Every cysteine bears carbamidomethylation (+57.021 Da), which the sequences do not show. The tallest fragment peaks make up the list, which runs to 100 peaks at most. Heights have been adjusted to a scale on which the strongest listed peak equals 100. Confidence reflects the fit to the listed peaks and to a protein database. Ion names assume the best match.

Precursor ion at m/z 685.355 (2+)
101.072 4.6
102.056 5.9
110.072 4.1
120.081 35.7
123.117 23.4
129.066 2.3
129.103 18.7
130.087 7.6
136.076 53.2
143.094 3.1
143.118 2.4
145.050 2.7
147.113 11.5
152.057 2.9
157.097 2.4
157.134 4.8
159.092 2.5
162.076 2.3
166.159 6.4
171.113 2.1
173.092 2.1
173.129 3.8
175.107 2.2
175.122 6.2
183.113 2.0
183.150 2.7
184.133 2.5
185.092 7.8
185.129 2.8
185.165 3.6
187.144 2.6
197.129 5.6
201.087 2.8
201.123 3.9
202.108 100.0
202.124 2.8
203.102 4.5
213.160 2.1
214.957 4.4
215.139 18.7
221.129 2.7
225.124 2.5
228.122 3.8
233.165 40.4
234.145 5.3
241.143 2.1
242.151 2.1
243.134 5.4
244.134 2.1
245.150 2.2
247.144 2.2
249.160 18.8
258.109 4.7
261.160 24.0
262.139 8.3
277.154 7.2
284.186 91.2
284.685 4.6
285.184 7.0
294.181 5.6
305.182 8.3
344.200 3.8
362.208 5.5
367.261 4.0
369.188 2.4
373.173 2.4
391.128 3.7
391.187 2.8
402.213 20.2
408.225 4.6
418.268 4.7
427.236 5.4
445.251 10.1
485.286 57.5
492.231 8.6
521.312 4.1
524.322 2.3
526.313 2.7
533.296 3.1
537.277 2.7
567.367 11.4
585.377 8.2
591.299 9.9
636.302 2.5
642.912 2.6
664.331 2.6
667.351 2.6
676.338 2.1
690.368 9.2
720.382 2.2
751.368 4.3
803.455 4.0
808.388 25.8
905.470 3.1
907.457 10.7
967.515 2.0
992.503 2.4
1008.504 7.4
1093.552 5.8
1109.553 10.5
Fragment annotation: y1 +K (147.113), y2 +S (234.145), y3 +A (305.182), y4 +I (418.268), y5 +D (533.296), y6 +M (664.331), y7 +S (751.368), y8 +G (808.388), y9 +V (907.457), y10 +T (1008.504), y11 +T (1109.553), b2 +FL (261.160), b3 +T (362.208), y1-18 (129.103), y1-17 (130.087), b3-18 (344.200), a2 (233.165), internal GSMD (391.128), imm(F) (120.081)
Proposed sequence: FLTTVGSMDIASK
ID confidence: 99%
Other possibilities: n/a
Elemental formula: C60H100N14O20S; Matched intensity: 26%; Source protein: Uncharacterized protein (Esi_0016_0019, D7FLH0); Organism: Ectocarpus siliculosus; Neutral mass: 1368.695 Da; Residues whose order the peaks leave open: F1-L2
Probable second peptide in the scan: ELAEGIKGDATYLVVTEDK (3+), giving b2 (243.134), y2 (262.139), y4 (492.231), y5 (591.299), y6 (690.368), y7 (803.455)

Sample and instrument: The sample was sourced from Ectocarpus siliculosus. Sample details: strain: Ec32; material: histones from isolated nuclei; extract: acid-extracted histones, SDS-PAGE gel band, protease digest. enzyme=trypsin. Spectra from Q Exactive HF-X, fragmentation method HCD.